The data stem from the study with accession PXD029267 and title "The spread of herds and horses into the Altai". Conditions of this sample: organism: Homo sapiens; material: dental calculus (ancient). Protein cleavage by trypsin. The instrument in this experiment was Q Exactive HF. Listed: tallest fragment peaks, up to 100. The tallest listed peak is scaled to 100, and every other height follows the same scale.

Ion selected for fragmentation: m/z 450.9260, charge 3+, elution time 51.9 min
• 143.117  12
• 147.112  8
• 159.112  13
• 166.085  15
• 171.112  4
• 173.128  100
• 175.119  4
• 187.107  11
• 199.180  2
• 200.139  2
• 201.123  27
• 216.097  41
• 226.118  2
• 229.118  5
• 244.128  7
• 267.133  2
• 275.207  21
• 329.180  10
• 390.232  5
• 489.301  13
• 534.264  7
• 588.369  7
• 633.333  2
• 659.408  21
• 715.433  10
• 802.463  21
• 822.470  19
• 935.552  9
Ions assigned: 147.112 y1 +K | 275.207 y2 +K | 390.232 y3 +D | 489.301 y4 +V | 588.369 y5 +V | 659.408 y6 +A | 822.470 y7 +Y | 935.552 y8 +L | 201.123 b2 +SL | 187.107 y3-NH3²⁺ | 173.128 a2 | 143.117 internal AV-CO | 171.112 internal AV | 216.097 internal TN | 244.128 internal DK | 329.180 internal LTN
Possible peptides: {"SLTNLYAVVDKK": "confident, 99%"}
Molecular formula: C61H103N15O19
Theoretical neutral mass: 1349.7555 Da
Precursor error: +0.5 ppm
Explained intensity: 79%
Residues whose order the peaks leave open: S1-L2, T3-N4